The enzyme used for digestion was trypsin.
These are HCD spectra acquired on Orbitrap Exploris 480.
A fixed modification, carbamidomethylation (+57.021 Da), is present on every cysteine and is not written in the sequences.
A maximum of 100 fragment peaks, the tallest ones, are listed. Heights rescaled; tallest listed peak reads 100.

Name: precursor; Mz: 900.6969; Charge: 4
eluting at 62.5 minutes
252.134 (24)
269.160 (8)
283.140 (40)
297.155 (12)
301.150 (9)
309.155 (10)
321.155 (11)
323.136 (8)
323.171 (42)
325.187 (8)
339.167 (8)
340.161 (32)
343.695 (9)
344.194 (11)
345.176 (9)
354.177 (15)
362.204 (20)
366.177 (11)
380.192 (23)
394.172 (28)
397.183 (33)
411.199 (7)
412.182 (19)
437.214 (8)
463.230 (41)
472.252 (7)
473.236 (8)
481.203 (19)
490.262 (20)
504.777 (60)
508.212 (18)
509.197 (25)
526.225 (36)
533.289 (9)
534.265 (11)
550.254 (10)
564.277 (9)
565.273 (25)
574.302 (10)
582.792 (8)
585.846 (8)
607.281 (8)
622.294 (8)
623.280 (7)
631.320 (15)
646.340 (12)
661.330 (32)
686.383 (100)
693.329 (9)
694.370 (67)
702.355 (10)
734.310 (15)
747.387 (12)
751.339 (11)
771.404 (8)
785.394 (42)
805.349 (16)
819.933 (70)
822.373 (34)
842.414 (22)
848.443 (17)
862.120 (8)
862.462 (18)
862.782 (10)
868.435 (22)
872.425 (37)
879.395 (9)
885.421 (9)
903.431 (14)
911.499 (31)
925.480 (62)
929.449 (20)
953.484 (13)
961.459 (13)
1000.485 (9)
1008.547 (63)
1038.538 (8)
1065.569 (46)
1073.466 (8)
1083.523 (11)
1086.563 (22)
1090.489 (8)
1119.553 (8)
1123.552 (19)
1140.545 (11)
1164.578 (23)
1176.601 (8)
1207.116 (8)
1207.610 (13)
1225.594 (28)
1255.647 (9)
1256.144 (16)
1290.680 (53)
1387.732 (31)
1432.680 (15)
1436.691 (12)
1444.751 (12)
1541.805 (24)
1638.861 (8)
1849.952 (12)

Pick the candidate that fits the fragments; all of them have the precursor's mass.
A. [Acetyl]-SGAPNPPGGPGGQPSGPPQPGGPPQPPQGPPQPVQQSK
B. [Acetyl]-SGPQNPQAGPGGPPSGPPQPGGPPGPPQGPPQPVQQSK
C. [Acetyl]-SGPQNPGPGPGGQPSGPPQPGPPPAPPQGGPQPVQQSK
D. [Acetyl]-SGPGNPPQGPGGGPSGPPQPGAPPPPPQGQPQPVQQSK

B, i.e. [Acetyl]-SGPQNPQAGPGGPPSGPPQPGGPPGPPQGPPQPVQQSK. The b and y ion matches total 12 for A, 30 for B, 8 for C and 5 for D.

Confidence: 0.99
Labelled peaks: 252.134 (internal GPP) | 283.140 (internal GPQ) | 297.155 (internal PQA) | 309.155 (internal PGGP) | 323.171 (internal PPQ) | 325.187 (internal QPV) | 339.167 (internal GPPS) | 340.161 (internal PQN) | 343.695 (y6^2) | 344.194 (y3-H2O) | 345.176 (y3-NH3) | 354.177 (internal PQAG) | 362.204 (y3) | 380.192 (internal GPPQ) | 394.172 (b4-H2O) | 397.183 (internal GPQN) | 411.199 (internal NPQA) | 412.182 (b4) | 437.214 (internal PQNP) | 463.230 (internal PGGPPG) | 472.252 (y4-H2O) | 473.236 (y4-NH3) | 490.262 (y4) | 504.777 (y9^2) | 508.212 (b5-H2O) | 509.197 (b5-NH3) | 526.225 (b5) | 533.289 (y10^2) | 534.265 (internal PPQPGG) | 564.277 (internal PSGPPQ) | 565.273 (internal PQNPQ) | 574.302 (internal PPGPPQ) | 623.280 (b6) | 686.383 (y6) | 694.370 (y13^2) | 734.310 (b7-NH3) | 751.339 (b7) | 771.404 (y15^2) | 805.349 (b8-NH3) | 819.933 (y16^2) | 822.373 (b8) | 848.443 (y17^2) | 868.435 (y18-NH3^2) | 879.395 (b9) | 911.499 (y8) | 925.480 (y19^2) | 1008.547 (y9) | 1065.569 (y10) | 1073.466 (b12-NH3) | 1086.563 (y22^2) | 1090.489 (b12) | 1176.601 (y11-NH3) | 1207.116 (y25^2) | 1207.610 (y25^2 13C) | 1255.647 (y26^2) | 1256.144 (y26^2 13C) | 1290.680 (y12) | 1387.732 (y13) | 1444.751 (y14) | 1541.805 (y15) | 1638.861 (y16) | 1849.952 (y19)